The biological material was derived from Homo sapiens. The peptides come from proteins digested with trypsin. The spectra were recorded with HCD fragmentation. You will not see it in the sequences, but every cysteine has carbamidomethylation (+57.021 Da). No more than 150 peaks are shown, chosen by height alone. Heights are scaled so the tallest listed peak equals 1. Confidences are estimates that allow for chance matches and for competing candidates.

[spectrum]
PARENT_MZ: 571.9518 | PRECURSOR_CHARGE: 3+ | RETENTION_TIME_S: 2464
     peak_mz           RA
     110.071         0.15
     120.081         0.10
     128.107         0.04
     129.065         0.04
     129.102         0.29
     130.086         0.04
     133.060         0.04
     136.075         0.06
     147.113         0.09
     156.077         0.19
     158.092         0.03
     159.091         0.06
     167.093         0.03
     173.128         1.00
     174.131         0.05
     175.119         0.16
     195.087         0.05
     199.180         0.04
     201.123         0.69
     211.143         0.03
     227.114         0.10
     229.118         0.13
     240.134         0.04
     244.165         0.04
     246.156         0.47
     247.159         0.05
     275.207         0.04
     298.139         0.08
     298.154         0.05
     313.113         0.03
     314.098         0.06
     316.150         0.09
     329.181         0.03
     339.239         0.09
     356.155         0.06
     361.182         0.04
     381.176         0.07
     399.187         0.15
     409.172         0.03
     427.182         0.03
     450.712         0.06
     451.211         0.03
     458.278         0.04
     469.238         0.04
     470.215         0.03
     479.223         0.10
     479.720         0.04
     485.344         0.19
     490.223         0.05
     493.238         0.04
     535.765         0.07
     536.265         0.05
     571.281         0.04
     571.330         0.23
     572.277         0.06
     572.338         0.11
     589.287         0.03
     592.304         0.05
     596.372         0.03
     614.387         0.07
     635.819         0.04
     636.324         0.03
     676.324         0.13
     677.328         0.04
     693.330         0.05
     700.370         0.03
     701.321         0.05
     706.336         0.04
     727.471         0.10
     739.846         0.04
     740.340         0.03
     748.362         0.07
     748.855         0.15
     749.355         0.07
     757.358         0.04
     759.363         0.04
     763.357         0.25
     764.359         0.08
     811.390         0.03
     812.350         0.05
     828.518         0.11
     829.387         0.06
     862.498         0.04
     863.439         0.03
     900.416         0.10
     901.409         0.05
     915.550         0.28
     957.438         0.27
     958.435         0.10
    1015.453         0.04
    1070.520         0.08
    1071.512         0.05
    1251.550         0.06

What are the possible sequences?
SIQN(deam)SLLGHSSVEDAR
Probability correct: 98%

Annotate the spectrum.
173.128 a2, 201.123 b2, 246.156 y2, 957.438 y9, 763.357 y7, 175.119 y1, 110.071 immonium H, 748.855 y14-NH3 2+, 229.118 internal VE, 676.324 y6, 479.223 y9 2+, 958.435 y9 isotope, 900.416 y8, 316.150 internal N(deam)SL, 1070.520 y10, 764.359 y7 isotope, 298.139 internal N(deam)SL-H2O, 749.355 y14-NH3 2+ isotope, 748.362 y14-H2O 2+, 535.765 y10 2+, 450.712 y8 2+, 693.330 y13 2+, 490.223 y4, 195.087 internal GH, 592.304 y11 2+, 174.131 a2 isotope, 247.159 y2 isotope, 536.265 y10 2+ isotope, 635.819 y12 2+, 757.358 y14 2+, 361.182 y3, 479.720 y9 2+ isotope, 677.328 y6 isotope, 329.181 b3, 167.093 internal GH-CO, 589.287 y5, 427.182 b4-NH3, 451.211 y8 2+ isotope, 636.324 y12 2+ isotope, 158.092 y1-NH3, 470.215 y9-H2O 2+

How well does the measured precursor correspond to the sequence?
The error is +0.4 ppm relative to the theoretical m/z of 571.9516.

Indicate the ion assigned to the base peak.
That's a2 at m/z 173.128, in other words the first 2 residues (SI), charge 1+, minus CO.

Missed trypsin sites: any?
The peptide contains none.